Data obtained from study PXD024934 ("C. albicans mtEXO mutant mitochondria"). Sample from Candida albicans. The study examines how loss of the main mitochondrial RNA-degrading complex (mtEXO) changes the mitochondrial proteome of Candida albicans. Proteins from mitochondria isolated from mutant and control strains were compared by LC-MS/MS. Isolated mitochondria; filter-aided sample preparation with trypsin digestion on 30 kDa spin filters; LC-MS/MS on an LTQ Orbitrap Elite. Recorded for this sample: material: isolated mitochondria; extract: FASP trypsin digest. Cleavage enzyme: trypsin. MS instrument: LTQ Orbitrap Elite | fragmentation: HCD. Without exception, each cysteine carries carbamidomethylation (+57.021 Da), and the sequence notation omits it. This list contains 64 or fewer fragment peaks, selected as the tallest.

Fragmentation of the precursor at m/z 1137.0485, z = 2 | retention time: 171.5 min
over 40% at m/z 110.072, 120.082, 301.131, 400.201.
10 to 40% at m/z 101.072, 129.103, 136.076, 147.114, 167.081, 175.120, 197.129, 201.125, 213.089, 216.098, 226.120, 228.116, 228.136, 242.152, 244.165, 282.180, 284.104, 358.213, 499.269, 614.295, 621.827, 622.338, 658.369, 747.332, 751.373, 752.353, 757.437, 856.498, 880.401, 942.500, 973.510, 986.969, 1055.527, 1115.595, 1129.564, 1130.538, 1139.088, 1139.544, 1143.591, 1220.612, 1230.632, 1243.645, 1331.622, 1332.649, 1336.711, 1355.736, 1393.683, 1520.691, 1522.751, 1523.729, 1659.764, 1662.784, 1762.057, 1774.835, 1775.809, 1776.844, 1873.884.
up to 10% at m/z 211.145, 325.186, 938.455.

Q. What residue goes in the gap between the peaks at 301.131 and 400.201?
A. With a residue mass of 99.068, valine (V) matches the gap of 99.070.

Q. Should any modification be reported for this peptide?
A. Nope.

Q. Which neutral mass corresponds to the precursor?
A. 2272.082 Da, from (m/z − 1.00728) × 2.

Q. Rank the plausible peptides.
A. YHVVDHEYDCVVVGAGGAGLR (near certain)

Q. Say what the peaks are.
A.
* 110.07 = imm. H
* 136.08 = imm. Y
* 175.12 = y1
* 228.14 = VGA internal
* 242.15 = AGL internal
* 301.13 = b2
* 400.20 = b3
* 499.27 = b4
* 614.30 = b5
* 658.37 = y8
* 757.44 = y9
* 856.50 = y10
* 880.40 = b7
* 986.97 = y19^2
* 1055.53 = y20^2
* 1115.60 = y12
* 1230.63 = y13
* 1393.68 = y14
* 1522.75 = y15
* 1659.76 = y16
* 1774.84 = y17
* 1873.88 = y18

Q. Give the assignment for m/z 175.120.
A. At m/z 175.120: y1, corresponding to the last residue (R), charge 1+.

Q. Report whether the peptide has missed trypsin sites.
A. None present.

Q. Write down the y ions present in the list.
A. y1, y8, y9, y10, y12, y13, y14, y15, y16, y17, y18, y19 and y20.